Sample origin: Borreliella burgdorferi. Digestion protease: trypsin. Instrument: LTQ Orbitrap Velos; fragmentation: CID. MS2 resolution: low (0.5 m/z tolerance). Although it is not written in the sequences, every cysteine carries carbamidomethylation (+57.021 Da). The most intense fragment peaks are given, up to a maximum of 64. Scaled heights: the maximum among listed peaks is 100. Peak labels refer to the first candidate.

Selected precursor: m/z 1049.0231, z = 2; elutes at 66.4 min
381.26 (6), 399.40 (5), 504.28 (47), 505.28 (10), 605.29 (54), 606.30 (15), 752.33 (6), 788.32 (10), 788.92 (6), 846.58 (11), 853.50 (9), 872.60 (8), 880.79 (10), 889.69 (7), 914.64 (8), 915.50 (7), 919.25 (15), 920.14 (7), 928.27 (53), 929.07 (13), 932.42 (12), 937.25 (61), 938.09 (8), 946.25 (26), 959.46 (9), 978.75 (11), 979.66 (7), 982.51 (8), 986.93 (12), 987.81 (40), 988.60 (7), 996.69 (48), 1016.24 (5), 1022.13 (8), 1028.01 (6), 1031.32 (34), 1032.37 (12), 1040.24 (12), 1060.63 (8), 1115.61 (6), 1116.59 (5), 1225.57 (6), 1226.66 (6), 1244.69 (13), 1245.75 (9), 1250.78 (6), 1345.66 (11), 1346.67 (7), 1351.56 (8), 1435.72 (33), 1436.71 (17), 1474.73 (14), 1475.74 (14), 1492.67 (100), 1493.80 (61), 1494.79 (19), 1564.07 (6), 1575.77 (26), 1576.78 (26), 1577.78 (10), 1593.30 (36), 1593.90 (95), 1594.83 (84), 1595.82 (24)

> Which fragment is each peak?
- 504.28: y_5
- 505.28: y_5 M+1
- 605.29: y_6
- 606.30: y_6 M+1
- 752.33: y_7
- 846.58: y_15^2+
- 853.50: y_8
- 872.60: b_7
- 889.69: b_15^2+
- 928.27: y_16^2+
- 946.25: b_16^2+
- 982.51: y_9
- 996.69: b_17^2+
- 1040.24: prec-18^2+
- 1115.61: b_9
- 1116.59: b_9 M+1
- 1225.57: y_11
- 1244.69: b_10
- 1245.75: b_10 M+1
- 1345.66: b_11
- 1346.67: b_11 M+1
- 1435.72: y_13
- 1436.71: y_13 M+1
- 1474.73: b_12-18
- 1492.67: b_12
- 1493.80: b_12 M+1
- 1575.77: b_13-18
- 1593.90: b_13
- 1594.83: b_13 M+1

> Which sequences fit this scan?
EIYQKPLNEETFTPSITS
Confidence: confident, 99%

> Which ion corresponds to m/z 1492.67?
m/z 1492.67 corresponds to b_12, i.e. the first 12 residues (EIYQKPLNEETF), charge 1+.

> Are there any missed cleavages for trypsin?
Count: 0.

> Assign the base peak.
m/z 1492.67 = b_12; the first 12 residues (EIYQKPLNEETF), charge 1+.